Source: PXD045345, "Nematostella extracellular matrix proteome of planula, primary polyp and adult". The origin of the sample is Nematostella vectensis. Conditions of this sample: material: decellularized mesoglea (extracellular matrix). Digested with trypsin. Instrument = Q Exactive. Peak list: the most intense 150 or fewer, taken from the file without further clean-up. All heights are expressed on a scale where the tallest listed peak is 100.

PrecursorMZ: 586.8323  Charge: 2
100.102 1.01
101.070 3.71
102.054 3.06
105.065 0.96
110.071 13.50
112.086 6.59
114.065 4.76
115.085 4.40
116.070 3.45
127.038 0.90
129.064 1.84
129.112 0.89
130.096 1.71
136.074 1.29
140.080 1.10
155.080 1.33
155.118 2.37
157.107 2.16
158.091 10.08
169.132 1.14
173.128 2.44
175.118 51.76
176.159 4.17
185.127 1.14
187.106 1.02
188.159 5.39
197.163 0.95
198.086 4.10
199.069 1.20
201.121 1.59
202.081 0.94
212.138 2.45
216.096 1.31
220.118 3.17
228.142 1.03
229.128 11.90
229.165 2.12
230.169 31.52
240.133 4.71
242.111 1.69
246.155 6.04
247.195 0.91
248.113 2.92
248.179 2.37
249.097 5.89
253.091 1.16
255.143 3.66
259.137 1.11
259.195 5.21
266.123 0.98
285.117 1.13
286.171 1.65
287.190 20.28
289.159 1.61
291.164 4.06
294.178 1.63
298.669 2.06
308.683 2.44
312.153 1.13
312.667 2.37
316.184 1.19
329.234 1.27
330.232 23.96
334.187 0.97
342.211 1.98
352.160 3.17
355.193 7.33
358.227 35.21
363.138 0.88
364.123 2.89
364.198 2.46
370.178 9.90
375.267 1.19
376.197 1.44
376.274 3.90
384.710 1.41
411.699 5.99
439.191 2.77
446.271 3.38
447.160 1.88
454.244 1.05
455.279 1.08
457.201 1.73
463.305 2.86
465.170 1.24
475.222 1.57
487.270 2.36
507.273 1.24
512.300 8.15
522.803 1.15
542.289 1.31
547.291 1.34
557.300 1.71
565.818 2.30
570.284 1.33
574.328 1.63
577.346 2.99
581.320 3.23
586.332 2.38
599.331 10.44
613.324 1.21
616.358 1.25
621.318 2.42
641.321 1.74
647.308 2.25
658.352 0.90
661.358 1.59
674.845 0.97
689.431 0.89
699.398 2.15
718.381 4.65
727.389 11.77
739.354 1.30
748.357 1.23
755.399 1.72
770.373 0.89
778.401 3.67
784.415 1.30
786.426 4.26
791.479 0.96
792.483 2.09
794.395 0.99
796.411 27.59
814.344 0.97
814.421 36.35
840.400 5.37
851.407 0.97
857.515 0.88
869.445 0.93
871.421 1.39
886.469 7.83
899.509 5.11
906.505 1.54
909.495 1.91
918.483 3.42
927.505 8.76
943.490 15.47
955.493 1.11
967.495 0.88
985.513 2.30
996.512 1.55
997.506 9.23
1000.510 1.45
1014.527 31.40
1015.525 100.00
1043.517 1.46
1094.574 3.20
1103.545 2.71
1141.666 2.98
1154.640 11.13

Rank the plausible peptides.
(tmt)-GAPGSQSIAR
Chance of being right: 99%

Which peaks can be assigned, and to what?
175.118	y1
814.421	b7
358.227	b2
230.169	cleaved tag
796.411	b7-H2O
330.232	a2
287.190	b1
229.128	y2-NH3
727.389	b6
599.331	b5
158.091	y1-NH3
927.505	b8
512.300	b4
886.469	y9
112.086	immonium R-NH3
246.155	y2
259.195	a1
899.509	a8
718.381	y7
786.426	a7
198.086	internal-SQ-H2O
101.070	immonium Q
446.271	y4
581.320	b5-H2O
173.128	internal-SI-CO
157.107	y1-H2O
699.398	a6
342.211	y3-NH3
909.495	b8-H2O
457.201	internal-PGSQS
557.300	y5-NH3
242.111	internal-PGS
574.328	y5
661.358	y6
201.121	internal-SI
155.080	internal-PG
570.284	internal-PGSQSI
216.096	internal-SQ
185.127	internal-IA
455.279	b3
228.142	y2-H2O
869.445	y9-NH3
129.112	immonium R

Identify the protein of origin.
Uncharacterized protein (NEMVEDRAFT_v1g79473, A7RFB0), residues 99 to 108.

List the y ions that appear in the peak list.
y1, y2, y4, y5, y6, y7 and y9.